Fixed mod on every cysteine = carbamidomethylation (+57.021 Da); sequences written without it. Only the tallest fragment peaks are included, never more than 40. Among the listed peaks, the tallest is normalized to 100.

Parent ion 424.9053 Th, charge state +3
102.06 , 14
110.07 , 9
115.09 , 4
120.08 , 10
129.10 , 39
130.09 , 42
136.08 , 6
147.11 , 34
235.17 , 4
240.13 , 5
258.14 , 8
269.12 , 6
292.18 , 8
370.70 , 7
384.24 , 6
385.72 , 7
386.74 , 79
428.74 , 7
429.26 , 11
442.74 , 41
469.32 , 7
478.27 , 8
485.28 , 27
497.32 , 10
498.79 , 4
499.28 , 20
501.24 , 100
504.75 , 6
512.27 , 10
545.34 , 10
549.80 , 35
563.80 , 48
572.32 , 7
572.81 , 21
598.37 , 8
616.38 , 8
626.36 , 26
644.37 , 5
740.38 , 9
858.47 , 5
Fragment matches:
  102.06 imm(E)
  129.10 y1-H2O
  130.09 y1-NH3
  147.11 y1
  258.14 y2-H2O
  384.24 internal LRN
  385.72 b7++
  386.74 y6++
  442.74 b8++
  497.32 internal LRNI
  499.28 b9++
  501.24 b5
  563.80 b10++
ID: GARTDLRNIEK (0.99)
Chemical formula: C52H93N19O18 | Error: -0.4 ppm | Bonds covered: 5 of 10 | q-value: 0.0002 | Source protein: Osteoclast-stimulating factor 1 (OSTF1, Q92882) | Residues: 163-173 | Protein's organism: Homo sapiens

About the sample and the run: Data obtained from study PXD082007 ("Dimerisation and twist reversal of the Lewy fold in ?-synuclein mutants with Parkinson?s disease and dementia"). The sample analysed here came from Homo sapiens. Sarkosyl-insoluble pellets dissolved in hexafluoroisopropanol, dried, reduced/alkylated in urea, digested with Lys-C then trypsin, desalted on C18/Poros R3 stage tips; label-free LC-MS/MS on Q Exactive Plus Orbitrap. Conditions of this sample: material: brain; extract: sarkosyl-insoluble fraction; clinical group: Parkinson's disease; method: label-free LC-MS/MS, Q Exactive Plus. Proteins were cut into peptides with trypsin. Method used for fragmentation: HCD.